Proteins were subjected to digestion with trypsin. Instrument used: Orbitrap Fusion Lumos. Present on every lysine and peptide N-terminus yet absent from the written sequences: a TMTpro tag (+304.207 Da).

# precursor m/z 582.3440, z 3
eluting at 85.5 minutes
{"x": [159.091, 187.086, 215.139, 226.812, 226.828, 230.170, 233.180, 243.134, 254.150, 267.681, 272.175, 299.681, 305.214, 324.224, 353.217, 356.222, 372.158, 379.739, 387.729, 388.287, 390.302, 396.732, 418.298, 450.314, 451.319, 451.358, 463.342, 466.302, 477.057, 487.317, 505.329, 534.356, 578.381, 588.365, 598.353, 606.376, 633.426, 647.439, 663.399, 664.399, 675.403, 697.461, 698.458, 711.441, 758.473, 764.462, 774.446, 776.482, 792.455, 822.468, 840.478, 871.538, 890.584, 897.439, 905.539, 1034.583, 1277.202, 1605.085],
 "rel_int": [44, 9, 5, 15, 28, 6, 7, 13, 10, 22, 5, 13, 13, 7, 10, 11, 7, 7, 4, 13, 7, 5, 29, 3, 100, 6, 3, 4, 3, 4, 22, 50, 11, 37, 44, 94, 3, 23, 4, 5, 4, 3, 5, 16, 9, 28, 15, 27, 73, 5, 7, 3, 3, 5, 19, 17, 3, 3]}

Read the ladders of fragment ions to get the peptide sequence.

In neutral form, the 3+ precursor at m/z 582.3440 has a mass of 1744.010 Da.

For the y series, read from the C-terminus and start from water plus a proton (19.018):
y1 451.319: +432.301 = K(+304.21)
y2 598.353: +147.034 = M(+15.99)
y3 711.441: +113.088 = L/I
y4 840.478: +129.037 = E
What is left from the last y ion to MH+: 904.54 = a gap that this step does not resolve

Series: b; read from: N-terminus; start: a proton (1.007):
b1 418.298: +417.291 = L/I with the terminal +304.21
b2 505.329: +87.031 = S
b3 606.376: +101.047 = T
b4 792.455: +186.079 = W
b5 905.539: +113.084 = L/I
b6 1034.583: +129.044 = E
Spacing between the final b ion and MH+ minus water: 692.42 = a gap that this step does not resolve

Answer: the peptide is ISTWLELM(+15.99)K, with calculated mass 1744.009 Da. These steps cannot tell L from I.

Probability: 99%
Labelled peaks:
159.091 W immonium
215.139 internal LE-CO
243.134 internal LE
267.681 y2-CH4SO++
299.681 y2++
305.214 whole tag
324.224 y3-CH4SO++
356.222 y3++
390.302 a1
418.298 b1
451.319 y1
487.317 b2-H2O
505.329 b2
534.356 y2-CH4SO
578.381 a3
588.365 b3-H2O
598.353 y2
606.376 b3
647.439 y3-CH4SO
711.441 y3
764.462 a4
774.446 b4-H2O
776.482 y4-CH4SO
792.455 b4
822.468 y4-H2O
840.478 y4
905.539 b5
1034.583 b6